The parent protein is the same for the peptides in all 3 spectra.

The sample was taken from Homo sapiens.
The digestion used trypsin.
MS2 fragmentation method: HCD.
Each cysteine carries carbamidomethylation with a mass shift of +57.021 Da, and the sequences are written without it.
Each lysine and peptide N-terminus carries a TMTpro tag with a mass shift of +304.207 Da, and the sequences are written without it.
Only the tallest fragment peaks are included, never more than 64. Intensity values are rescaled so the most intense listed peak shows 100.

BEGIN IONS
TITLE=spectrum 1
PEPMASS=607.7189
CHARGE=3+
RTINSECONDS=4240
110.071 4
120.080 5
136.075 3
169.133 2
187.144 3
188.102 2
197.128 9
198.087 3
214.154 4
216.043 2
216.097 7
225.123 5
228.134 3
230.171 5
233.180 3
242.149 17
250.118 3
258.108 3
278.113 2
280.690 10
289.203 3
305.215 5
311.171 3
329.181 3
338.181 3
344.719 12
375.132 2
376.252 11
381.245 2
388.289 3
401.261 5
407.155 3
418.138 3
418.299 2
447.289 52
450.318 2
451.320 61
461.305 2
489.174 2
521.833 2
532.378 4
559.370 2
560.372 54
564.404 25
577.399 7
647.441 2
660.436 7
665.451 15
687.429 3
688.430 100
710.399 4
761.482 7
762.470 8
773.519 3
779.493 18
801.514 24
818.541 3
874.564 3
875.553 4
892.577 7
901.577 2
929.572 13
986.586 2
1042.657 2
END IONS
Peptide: AALQLQLNTIK - 0.99
Peak assignments: int(NT-CO) (188.102), int(NT-H2O) (198.087), int(LQ-CO) (214.154), int(NT) (216.097), int(LN) (228.134), int(LQ) (242.149), cleaved tag (305.215), int(LNT-H2O) (311.171), int(LNT) (329.181), b1 (376.252), y4-H2O(2+) (381.245), b2 (447.289), y1 (451.320), a3 (532.378), b3 (560.372), y2 (564.404), y3-H2O (647.441), a4 (660.436), y3 (665.451), b4 (688.430), y4-H2O (761.482), y4-NH3 (762.470), a5 (773.519), y4 (779.493), b5 (801.514), y5-H2O (874.564), y5-NH3 (875.553), y5 (892.577), a6 (901.577), b6 (929.572), b7 (1042.657)

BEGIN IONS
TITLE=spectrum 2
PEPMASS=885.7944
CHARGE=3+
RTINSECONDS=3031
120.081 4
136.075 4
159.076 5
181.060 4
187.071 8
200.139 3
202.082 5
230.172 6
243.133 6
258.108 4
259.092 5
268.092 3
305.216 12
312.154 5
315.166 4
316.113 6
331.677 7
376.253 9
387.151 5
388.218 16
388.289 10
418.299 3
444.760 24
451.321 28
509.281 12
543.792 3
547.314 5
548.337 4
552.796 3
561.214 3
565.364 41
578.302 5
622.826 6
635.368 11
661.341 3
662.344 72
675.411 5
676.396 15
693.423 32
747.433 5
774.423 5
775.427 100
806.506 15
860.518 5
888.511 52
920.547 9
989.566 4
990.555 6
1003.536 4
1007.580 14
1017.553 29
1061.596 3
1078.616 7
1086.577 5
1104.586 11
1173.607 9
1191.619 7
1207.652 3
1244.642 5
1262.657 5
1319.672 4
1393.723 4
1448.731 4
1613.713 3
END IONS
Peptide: AGNDLIESSAGEEASNLQNK - 0.99
Peak assignments: int(SA) (159.076), int(GE) (187.071), int(SN) (202.082), int(IE) (243.133), int(AGE) (258.108), int(EE) (259.092), cleaved tag (305.216), int(SNL) (315.166), int(GEE) (316.113), b1 (376.253), int(AGEE) (387.151), y1 (451.321), b3 (547.314), y2-NH3 (548.337), y2 (565.364), b4 (662.344), y3-H2O (675.411), y3-NH3 (676.396), y3 (693.423), a5 (747.433), b5 (775.427), y4 (806.506), a6 (860.518), b6 (888.511), y5 (920.547), y6-H2O (989.566), y6-NH3 (990.555), y6 (1007.580), b7 (1017.553), y7-NH3 (1061.596), y7 (1078.616), b8-H2O (1086.577), b8 (1104.586), b9-H2O (1173.607), b9 (1191.619), y8 (1207.652), b10-H2O (1244.642), b10 (1262.657), b11 (1319.672), y10 (1393.723), b12 (1448.731)

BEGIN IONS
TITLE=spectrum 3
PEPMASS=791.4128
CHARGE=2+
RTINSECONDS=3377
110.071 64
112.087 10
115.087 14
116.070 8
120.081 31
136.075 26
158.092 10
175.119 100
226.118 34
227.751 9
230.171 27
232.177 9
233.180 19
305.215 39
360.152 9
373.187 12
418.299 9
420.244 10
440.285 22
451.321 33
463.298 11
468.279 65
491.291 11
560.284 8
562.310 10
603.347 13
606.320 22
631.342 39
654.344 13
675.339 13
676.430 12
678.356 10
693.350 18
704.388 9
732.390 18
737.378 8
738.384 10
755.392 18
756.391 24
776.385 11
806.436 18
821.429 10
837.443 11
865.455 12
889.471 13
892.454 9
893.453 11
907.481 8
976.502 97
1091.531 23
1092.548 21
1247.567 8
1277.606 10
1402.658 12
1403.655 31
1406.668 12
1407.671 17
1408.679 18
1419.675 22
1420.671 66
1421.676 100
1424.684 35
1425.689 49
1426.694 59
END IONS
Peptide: WDSLTGQLSDR - 0.99
Peak assignments: Imm-R-NH3 (112.087), y1-NH3 (158.092), y1 (175.119), cleaved tag (305.215), y3-NH3 (360.152), a1 (463.298), b1 (491.291), b2 (606.320), y6 (675.339), b3 (693.350), y7 (776.385), b4 (806.436), y8 (889.471), b5 (907.481), y9 (976.502), y10 (1091.531)

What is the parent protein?
Dystonin (DST, Q03001).